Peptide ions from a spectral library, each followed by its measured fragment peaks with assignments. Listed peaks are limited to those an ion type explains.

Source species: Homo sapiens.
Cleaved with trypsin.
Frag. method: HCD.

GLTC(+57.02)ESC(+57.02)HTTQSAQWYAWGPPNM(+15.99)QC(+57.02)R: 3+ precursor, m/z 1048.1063
101.072	225	imm Q
110.071	101	imm H
127.087	153	internal-GP-CO
136.075	336	imm Y
143.117	136	a2
155.081	95	internal-GP
159.077	79	internal-SA
159.091	750	imm W
171.112	90	b2
175.119	248	y1
200.103	73	internal-AQ
212.103	82	internal-PN
262.085	91	internal-TC(+57.02)
315.145	130	internal-QW
322.154	177	internal-WY-CO
335.149	79	y2
350.150	95	internal-WY
411.171	131	y6^2
421.186	73	internal-WYA
427.700	387	y7-CH4SO^2
459.698	787	y7^2
463.205	92	y3
478.207	98	internal-QWY
488.209	107	y8^2
546.245	83	y4-CH4SO
610.239	85	y4
757.341	298	y6-CH4SO
821.338	321	y6
854.392	858	y7-CH4SO
874.353	69	b15^2
911.413	999	y8-CH4SO
918.389	721	y7
975.411	716	y8
1097.488	333	y9-CH4SO
1161.492	232	y9
1168.529	246	y10-CH4SO
1232.527	136	y10
1275.508	93	b11
Chance of being right: 99%

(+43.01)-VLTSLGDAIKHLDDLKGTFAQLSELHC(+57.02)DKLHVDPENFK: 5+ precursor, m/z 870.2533
129.102	238	y1-H2O
143.082	552	b1
147.113	68	y1
256.166	538	b2
294.181	87	y2
339.203	98	b3-H2O
357.177	79	internal-LGDA
357.213	125	b3
408.224	323	y3
426.235	195	b4-H2O
488.214	60	internal-PENF
493.240	59	y8^2
634.320	999	y5
749.344	147	y6
819.888	69	y13^2
820.389	108	y13^2 M+1
848.416	127	y7
905.123	63	y23^3
940.956	60	y15^2
984.466	171	y16^2
1041.011	128	y17^2
1102.880	77	y28^3
1105.040	70	y18^2
1264.627	91	y21^2
1293.127	149	y22^2
Chance of being right: 90%